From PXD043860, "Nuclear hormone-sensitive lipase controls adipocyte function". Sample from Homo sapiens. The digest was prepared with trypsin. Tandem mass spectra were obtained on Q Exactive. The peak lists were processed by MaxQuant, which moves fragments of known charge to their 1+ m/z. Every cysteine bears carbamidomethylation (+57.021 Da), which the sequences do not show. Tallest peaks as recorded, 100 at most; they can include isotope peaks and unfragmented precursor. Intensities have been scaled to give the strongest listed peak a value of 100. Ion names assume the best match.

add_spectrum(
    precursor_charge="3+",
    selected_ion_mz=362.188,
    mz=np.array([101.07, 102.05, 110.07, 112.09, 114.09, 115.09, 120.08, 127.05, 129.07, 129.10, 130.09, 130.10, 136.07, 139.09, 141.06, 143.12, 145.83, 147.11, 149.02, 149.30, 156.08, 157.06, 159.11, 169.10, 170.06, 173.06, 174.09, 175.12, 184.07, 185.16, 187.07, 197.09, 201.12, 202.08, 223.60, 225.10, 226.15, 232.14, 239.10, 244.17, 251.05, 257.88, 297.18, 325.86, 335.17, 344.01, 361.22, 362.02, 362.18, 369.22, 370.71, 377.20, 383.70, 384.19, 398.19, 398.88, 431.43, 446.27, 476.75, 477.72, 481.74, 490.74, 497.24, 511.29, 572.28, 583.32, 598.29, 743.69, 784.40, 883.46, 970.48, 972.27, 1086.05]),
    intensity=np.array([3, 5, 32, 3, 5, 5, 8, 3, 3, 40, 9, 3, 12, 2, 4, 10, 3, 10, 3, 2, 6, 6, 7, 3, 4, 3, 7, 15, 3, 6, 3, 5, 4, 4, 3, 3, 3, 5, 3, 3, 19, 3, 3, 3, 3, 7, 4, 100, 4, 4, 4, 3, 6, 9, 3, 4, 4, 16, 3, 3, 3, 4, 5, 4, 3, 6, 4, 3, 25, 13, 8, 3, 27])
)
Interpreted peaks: 175.12 -> y1 | 232.14 -> y2 | 446.27 -> y4 | 583.32 -> y5 | 784.40 -> y7 | 883.46 -> y8 | 202.08 -> b2 | 383.70 -> y7-H2O²⁺ | 384.19 -> y7-NH3²⁺ | 476.75 -> y9-H2O²⁺ | 184.07 -> b2-H2O | 174.09 -> a2 | 110.07 -> imm H | 112.09 -> imm R-NH3
Call: NSVNSHTIGR
How sure: secure, 99%
Modifications: none
Theoretical neutral mass: 1083.5421 Da
Explained intensity: 25%
Bond coverage: 6 of 9
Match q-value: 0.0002